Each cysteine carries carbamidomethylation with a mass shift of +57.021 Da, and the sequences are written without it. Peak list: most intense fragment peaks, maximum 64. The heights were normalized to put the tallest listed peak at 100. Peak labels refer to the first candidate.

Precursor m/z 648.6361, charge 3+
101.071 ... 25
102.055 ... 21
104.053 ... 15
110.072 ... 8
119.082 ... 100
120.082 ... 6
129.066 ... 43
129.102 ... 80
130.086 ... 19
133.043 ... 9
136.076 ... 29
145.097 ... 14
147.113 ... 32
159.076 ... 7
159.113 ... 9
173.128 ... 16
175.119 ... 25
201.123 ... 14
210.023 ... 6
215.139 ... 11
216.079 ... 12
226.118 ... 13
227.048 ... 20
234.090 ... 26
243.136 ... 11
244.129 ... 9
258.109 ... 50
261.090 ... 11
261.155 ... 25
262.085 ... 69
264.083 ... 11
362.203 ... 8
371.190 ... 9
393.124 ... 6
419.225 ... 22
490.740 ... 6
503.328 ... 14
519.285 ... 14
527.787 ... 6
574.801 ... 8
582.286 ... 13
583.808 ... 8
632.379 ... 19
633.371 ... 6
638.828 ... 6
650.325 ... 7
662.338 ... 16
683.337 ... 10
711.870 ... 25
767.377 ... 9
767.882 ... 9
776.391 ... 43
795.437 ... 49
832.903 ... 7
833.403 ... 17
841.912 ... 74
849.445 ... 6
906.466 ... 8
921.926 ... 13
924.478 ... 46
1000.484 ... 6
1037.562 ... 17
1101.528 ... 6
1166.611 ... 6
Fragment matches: [(147.113, "y1 +K"), (261.155, "y2 +N"), (362.203, "y3 +T"), (419.225, "y4 +G"), (582.286, "y5 +Y"), (683.337, "y6 +T"), (662.338, "y11^2"), (711.870, "y12^2 +V"), (776.391, "y13^2 +E"), (841.912, "y14^2 +M"), (921.926, "y15^2 +C"), (262.085, "b2 +TC"), (393.124, "b3 +M"), (129.102, "y1-18"), (130.086, "y1-17"), (244.129, "y2-17"), (767.882, "y13-17^2"), (832.903, "y14-18^2"), (833.403, "y14-17^2"), (234.090, "a2"), (101.071, "immonium Q"), (102.055, "immonium E"), (104.053, "immonium M"), (133.043, "immonium C(cam)"), (136.076, "immonium Y")]
Candidate sequences:
#1 TCMEVLRENQTYGTNK - 99%
Formula: C79H130N24O29S2
Mass error: -0.6 ppm
Explained intensity: 49%
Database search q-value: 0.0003
Protein: Kinesin-like protein KIF23 (Kif23, E9Q5G3)
Position in protein: 369-384
Protein's organism: Mus musculus
Measured neutral mass: 1942.886 Da
Residues the ladder does not order: L6-Q10

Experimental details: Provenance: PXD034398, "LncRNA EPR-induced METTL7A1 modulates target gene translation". The origin of the sample is Mus musculus. Peptides were generated by digestion with trypsin. The measurements were made on Q Exactive.